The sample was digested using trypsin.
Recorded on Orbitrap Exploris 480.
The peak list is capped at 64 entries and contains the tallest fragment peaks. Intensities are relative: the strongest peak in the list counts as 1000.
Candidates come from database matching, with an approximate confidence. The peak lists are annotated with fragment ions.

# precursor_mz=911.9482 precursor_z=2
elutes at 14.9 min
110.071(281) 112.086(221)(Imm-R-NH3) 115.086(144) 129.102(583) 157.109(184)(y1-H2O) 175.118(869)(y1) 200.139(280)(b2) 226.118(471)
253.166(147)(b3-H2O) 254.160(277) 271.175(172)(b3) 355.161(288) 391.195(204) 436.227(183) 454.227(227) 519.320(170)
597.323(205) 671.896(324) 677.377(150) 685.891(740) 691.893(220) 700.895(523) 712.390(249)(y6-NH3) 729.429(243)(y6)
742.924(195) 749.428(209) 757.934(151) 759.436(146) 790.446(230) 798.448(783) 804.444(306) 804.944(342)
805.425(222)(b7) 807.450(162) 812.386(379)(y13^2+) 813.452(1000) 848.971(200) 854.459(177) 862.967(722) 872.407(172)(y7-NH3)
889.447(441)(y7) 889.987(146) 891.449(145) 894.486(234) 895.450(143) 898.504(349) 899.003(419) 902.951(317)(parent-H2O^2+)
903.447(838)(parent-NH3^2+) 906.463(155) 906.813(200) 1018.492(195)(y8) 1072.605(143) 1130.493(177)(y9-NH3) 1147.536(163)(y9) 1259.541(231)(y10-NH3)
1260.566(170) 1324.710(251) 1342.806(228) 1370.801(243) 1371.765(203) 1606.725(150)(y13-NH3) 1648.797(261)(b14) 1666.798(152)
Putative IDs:
1) AKAYLEEEC[Carbamidomethyl]PGMLRR: very strong
Modifications: carbamidomethylation on C9 | Precursor mass error: -2.6 ppm | Cleavages seen: 7 of 14 | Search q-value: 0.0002 | Neutral mass: 1821.882 Da